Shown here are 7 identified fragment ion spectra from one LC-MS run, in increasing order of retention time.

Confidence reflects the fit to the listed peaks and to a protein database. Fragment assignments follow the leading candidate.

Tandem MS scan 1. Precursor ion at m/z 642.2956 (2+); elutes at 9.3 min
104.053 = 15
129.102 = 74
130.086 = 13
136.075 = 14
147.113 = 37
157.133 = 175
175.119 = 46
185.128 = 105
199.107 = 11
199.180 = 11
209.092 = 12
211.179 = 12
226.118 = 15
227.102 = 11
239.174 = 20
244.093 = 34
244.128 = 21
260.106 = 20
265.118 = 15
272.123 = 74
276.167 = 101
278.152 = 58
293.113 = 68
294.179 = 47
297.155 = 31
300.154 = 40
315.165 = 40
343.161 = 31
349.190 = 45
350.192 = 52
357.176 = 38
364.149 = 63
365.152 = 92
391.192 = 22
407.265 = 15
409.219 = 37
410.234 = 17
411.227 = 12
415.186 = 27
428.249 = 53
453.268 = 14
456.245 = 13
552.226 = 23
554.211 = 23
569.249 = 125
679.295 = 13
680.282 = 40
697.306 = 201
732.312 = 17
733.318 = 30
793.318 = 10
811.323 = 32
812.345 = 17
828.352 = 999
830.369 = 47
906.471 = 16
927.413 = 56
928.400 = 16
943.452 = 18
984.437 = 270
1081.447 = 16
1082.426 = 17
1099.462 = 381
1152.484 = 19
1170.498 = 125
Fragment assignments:
- y1, 175.119
- y3, 409.219
- y4, 569.249
- y5, 697.306
- y6, 828.352
- y7, 927.413
- y8, 984.437
- y9, 1099.462
- y10, 1170.498
- b2, 185.128
- b3, 300.154
- b4, 357.176
- b5, 456.245
- y4-17, 552.226
- y5-18, 679.295
- y5-17, 680.282
- y6-17, 811.323
- y9-18, 1081.447
- y10-18, 1152.484
- a2, 157.133
- a5, 428.249
- int(ADG), 244.093
- int(MQ), 260.106
- int(DGV), 272.123
- int(ADGV), 343.161
- imm(M), 104.053
Matches:
1. LADGVMQC[Carbamidomethyl]SFR (99%)
Mass error: -2.5 ppm | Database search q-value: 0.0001 | Precursor neutral mass: 1282.577 Da

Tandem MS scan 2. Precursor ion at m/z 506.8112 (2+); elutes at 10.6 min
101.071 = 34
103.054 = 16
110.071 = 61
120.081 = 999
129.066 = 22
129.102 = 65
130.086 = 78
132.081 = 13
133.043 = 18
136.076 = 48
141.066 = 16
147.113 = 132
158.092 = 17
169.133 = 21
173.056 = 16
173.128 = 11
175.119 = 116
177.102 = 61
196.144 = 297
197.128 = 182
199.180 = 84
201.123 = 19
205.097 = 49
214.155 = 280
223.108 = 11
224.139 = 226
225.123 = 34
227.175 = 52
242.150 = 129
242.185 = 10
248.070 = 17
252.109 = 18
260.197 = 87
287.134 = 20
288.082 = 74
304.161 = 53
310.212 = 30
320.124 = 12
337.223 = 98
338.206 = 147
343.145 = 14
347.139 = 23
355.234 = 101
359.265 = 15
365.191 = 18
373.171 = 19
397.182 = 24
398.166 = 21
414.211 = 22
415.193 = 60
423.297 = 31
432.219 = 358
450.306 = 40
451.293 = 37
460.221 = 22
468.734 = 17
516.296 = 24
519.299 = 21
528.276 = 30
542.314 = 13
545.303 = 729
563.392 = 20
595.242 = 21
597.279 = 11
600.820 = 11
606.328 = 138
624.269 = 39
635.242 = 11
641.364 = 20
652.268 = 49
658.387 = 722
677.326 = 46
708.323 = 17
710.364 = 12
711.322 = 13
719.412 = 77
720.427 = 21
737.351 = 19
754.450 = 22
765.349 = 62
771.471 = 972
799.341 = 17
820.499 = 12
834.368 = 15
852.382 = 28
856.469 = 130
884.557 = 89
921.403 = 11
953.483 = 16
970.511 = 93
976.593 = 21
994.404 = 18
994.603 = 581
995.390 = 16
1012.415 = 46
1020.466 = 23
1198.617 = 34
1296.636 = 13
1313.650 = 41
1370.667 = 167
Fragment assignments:
- y1, 175.119
- y2, 304.161
- y3, 432.219
- y4, 545.303
- y5, 658.387
- y6, 771.471
- y7, 884.557
- b2, 242.150
- b3, 355.234
- y1-17, 158.092
- y2-17, 287.134
- y3-18, 414.211
- y3-17, 415.193
- y4-17, 528.276
- y5-17, 641.364
- y6-17, 754.450
- b2-18, 224.139
- b2-17, 225.123
- b3-18, 337.223
- b3-17, 338.206
- b4-18, 450.306
- b4-17, 451.293
- b5-18, 563.392
- b7-18, 820.499
- a1, 101.071
- a2, 214.155
- int(LL-28), 199.180
- int(LL), 227.175
Matches:
1. QLLLIQER (99%)
Mass error: +0.2 ppm | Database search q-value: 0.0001 | Precursor neutral mass: 1011.608 Da

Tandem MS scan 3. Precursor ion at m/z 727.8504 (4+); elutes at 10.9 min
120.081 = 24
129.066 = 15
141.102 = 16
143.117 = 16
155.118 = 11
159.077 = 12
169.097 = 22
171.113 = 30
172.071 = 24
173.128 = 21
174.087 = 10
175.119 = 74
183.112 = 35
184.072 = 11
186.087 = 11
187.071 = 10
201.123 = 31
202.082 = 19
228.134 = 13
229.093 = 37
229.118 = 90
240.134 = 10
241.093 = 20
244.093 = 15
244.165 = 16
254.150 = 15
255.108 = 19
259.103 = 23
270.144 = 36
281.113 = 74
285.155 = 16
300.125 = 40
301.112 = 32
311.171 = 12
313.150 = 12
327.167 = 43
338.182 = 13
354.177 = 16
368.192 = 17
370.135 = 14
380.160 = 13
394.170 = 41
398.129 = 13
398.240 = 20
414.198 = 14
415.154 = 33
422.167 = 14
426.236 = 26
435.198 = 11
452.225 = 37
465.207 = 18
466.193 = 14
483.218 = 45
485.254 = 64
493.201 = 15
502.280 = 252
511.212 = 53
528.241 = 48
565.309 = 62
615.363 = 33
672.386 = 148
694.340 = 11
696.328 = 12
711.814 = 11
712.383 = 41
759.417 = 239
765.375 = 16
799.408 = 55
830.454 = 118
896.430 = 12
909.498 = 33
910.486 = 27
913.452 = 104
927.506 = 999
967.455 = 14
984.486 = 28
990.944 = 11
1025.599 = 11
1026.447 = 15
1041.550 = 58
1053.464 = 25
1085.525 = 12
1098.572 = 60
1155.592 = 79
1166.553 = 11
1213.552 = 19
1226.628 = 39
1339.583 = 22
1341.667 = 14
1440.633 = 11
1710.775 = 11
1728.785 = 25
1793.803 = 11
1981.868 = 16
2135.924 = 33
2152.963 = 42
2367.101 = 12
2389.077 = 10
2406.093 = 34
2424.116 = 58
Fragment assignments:
- y1, 175.119
- y2, 338.182
- y3, 452.225
- y4, 565.309
- y5, 712.383
- y6, 799.408
- y7, 913.452
- y8, 984.486
- y14, 1728.785
- y16^2+, 990.944
- y18, 2152.963
- y20, 2367.101
- y21, 2424.116
- b2, 171.113
- b3, 285.155
- y3-17, 435.198
- y7-17, 896.430
- y8-17, 967.455
- y12-17, 1440.633
- y14-18, 1710.775
- y18-17, 2135.924
- y21-18, 2406.093
- b4-18, 354.177
- a2, 143.117
- imm(F), 120.081
Matches:
1. LGNSIGTLTAHDRDEENTANSFLNYR (99%)
Mass error: -0.8 ppm | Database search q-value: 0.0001 | Precursor neutral mass: 2907.372 Da
Probable second peptide in the scan: LDAGGNPASGLPMVR, charge 2, m/z 727.88; its peaks: b2 229.118, b5 414.198, y4 502.280, b6 528.241, y5 615.363, y6 672.386, b8 696.328, y7 759.417, y8 830.454, y9 927.506, y10 1041.550, y11 1098.572, y12 1155.592, y13 1226.628

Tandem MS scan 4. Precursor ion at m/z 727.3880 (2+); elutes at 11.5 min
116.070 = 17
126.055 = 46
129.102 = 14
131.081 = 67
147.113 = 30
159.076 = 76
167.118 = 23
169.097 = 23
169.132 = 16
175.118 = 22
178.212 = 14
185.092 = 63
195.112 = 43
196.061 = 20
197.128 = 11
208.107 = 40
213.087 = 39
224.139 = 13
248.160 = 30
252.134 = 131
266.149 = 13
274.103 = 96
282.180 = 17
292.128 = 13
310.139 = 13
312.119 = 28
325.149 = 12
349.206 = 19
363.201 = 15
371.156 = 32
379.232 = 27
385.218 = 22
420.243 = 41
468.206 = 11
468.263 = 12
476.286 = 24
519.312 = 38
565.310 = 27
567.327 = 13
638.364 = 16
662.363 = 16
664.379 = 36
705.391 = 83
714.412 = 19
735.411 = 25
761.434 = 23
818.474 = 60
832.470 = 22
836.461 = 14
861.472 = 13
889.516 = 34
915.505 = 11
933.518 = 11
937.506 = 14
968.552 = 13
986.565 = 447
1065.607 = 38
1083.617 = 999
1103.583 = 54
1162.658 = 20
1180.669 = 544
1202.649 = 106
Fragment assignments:
- y1, 147.113
- y2, 248.160
- y3, 349.206
- y4, 420.243
- y5, 519.312
- y6, 705.391
- y7, 818.474
- y8, 889.516
- y9, 986.565
- y10, 1083.617
- y11, 1180.669
- b2, 159.076
- b3, 274.103
- b4, 371.156
- b5, 468.206
- y1-18, 129.102
- y9-18, 968.552
- y10-18, 1065.607
- y11-18, 1162.658
- a2, 131.081
- int(PP-28), 167.118
- int(PA), 169.097
- int(DP-28), 185.092
- int(PP), 195.112
- int(DP), 213.087
- int(PPA), 266.149
- int(PAI), 282.180
- int(DPP), 310.139
- int(PPPA), 363.201
- int(PPAI), 379.232
- int(PPPAI), 476.286
- int(PPAIW), 565.310
- int(PAIWV), 567.327
- int(PAIWVA), 638.364
- int(PPPAIW), 662.363
- int(PPAIWV), 664.379
Matches:
1. SADPPPAIWVATTK (99%)
Mass error: +0.1 ppm | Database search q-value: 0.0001 | Precursor neutral mass: 1452.761 Da

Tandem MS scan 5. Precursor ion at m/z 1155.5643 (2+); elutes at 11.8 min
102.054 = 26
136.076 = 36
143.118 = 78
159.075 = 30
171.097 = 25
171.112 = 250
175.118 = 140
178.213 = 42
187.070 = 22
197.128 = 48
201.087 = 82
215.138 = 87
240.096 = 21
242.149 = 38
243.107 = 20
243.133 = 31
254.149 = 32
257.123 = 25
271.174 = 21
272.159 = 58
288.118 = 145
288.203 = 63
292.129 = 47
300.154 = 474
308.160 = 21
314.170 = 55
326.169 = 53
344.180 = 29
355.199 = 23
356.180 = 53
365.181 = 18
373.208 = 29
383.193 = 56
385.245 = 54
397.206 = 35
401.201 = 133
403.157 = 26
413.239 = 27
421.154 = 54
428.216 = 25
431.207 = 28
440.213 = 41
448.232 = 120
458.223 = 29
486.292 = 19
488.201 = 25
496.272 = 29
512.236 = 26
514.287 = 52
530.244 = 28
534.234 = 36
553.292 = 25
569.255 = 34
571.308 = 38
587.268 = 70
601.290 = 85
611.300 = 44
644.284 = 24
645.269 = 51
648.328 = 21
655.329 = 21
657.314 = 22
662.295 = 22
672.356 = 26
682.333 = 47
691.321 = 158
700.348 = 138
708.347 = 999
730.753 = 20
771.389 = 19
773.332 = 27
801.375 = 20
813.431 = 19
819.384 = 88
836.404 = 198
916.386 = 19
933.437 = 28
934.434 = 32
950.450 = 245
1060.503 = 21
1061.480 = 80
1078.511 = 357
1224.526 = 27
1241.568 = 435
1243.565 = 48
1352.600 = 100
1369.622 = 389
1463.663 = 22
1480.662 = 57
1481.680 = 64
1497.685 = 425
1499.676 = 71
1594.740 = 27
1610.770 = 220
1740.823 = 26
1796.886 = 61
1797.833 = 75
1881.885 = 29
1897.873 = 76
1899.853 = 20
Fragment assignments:
- y1, 175.118
- y2, 288.203
- y3, 448.232
- y4, 611.300
- y5, 708.347
- y6, 836.404
- y7, 950.450
- y8, 1078.511
- y9, 1241.568
- y10, 1369.622
- y11, 1497.685
- y12, 1610.770
- y15, 1897.873
- b2, 171.112
- b3, 300.154
- b4, 413.239
- b5, 514.287
- b6, 571.308
- b7, 700.348
- b8, 813.431
- y2-17, 271.174
- y3-17, 431.207
- y5-17, 691.321
- y6-17, 819.384
- y8-17, 1061.480
- y10-17, 1352.600
- y11-17, 1480.662
- b5-18, 496.272
- b6-18, 553.292
- b7-18, 682.333
- a2, 143.118
- a3, 272.159
- a4, 385.245
- a5, 486.292
- a7, 672.356
- int(TG), 159.075
- int(GE), 187.070
- int(IT-18), 197.128
- int(AE), 201.087
- int(IT), 215.138
- int(IQ), 242.149
- int(QN), 243.107
- int(EI), 243.133
- int(QQ), 257.123
- int(TGE), 288.118
- int(QY), 292.129
- int(AEI), 314.170
- int(EIT-18), 326.169
- int(EIT), 344.180
- int(EITG), 401.201
- int(PYC[Carbamidomethyl]), 421.154
- int(PYC[Carbamidomethyl]L), 534.234
- imm(E), 102.054
- imm(Y), 136.076
Matches:
1. VAEITGEIQQYQNQPYC[Carbamidomethyl]LR (99%)
Mass error: +1.3 ppm | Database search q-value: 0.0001 | Precursor neutral mass: 2309.114 Da

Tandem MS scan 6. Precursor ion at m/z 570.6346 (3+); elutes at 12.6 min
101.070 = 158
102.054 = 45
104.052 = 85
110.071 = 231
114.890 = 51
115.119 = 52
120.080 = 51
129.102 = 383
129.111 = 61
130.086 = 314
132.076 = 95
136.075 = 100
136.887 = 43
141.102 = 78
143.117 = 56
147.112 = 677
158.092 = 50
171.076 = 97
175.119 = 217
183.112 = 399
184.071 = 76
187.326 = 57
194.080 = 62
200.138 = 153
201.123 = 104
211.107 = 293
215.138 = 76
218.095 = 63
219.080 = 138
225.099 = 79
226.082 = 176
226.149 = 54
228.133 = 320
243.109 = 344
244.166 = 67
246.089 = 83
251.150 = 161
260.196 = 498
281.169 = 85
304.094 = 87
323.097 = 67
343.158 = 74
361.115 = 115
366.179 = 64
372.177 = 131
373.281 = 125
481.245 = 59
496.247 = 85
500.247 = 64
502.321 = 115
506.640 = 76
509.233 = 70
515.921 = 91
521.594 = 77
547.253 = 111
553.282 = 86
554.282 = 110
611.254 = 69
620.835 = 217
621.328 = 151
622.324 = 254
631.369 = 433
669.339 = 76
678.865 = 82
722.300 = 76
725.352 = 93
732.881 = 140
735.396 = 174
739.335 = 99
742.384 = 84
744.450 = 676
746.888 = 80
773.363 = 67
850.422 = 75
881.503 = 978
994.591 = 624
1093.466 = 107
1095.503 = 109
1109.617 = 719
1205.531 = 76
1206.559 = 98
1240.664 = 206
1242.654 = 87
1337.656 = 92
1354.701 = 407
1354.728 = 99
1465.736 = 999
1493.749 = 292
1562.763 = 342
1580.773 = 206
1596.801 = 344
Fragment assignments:
- y1, 147.112
- y2, 260.196
- y3, 373.281
- y4, 502.321
- y5, 631.369
- y6, 744.450
- y7, 881.503
- y8, 994.591
- y9, 1109.617
- y10, 1240.664
- y10^2+, 620.835
- y11, 1354.701
- y13, 1596.801
- b2, 228.133
- y1-18, 129.102
- y1-17, 130.086
- y11-17, 1337.656
- y11-17^2+, 669.339
- y12-17, 1465.736
- y12-18^2+, 732.881
- b2-17, 211.107
- a2, 200.138
- int(NM-28), 218.095
- int(NQ), 243.109
- int(NM), 246.089
- int(LH), 251.150
- int(NMD), 361.115
- int(DLH), 366.179
- int(IEE), 372.177
- int(HIEE), 509.233
- imm(Q), 101.070
- imm(E), 102.054
- imm(M), 104.052
- imm(H), 110.071
Matches:
1. LNQNMDLHIEEILK (99%)
Mass error: +0.1 ppm | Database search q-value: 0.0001 | Precursor neutral mass: 1708.882 Da

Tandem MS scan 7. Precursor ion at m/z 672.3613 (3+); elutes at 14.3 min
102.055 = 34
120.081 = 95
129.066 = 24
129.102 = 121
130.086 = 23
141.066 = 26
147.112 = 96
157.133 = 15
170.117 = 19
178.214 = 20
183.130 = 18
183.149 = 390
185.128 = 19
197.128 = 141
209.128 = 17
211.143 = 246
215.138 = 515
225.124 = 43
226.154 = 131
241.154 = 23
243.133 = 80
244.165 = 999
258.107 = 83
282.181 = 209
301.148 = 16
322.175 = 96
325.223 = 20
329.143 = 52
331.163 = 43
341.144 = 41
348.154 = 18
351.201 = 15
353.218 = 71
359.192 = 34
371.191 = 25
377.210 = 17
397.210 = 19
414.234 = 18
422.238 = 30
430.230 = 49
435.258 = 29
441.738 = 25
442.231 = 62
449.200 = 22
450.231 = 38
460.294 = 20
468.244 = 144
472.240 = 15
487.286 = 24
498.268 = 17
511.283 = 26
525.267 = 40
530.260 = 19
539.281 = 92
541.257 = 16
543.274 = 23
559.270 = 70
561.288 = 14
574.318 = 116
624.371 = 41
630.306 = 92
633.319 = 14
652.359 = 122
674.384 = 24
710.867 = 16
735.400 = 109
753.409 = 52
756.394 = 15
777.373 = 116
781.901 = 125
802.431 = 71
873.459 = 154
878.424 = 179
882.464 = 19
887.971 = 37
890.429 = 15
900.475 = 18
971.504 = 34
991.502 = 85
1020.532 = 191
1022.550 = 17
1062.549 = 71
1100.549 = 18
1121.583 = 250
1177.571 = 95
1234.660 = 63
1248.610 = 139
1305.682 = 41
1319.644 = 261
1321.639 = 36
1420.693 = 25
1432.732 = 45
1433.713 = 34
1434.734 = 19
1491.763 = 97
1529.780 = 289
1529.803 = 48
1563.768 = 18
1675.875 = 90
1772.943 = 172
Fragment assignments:
- y1, 147.112
- y2, 244.165
- y3, 359.192
- y4, 487.286
- y5, 574.318
- y7, 802.431
- y8, 873.459
- y9, 1020.532
- y10, 1121.583
- y10^2+, 561.288
- y11, 1234.660
- y12, 1305.682
- y13^2+, 710.867
- y14, 1491.763
- y15^2+, 781.901
- y16, 1675.875
- y17, 1772.943
- b2, 243.133
- y1-18, 129.102
- y1-17, 130.086
- y2-18, 226.154
- b2-18, 225.124
- b3-18, 322.175
- b4-18, 435.258
- a1, 102.055
- a2, 215.138
- int(LA-28), 157.133
- int(LP-28), 183.149
- int(LA), 185.128
- int(LP), 211.143
- int(AAD), 258.107
- int(PLA), 282.181
- int(AADA), 329.143
- int(SKD), 331.163
- int(FAE), 348.154
- int(PLAA), 353.218
- int(LAAD), 371.191
- int(VSKD), 430.230
- int(TFAE), 449.200
- int(PLAAD), 468.244
- int(PLAADA), 539.281
- imm(F), 120.081
Matches:
1. ELPLAADALTFAEVSKDPK (99%)
Mass error: -0.1 ppm | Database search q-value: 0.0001 | Precursor neutral mass: 2014.062 Da

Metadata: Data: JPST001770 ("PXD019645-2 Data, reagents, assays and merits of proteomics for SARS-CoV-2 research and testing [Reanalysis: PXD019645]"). Proteins were subjected to digestion with trypsin. Mass spectrometer: Orbitrap Fusion Lumos.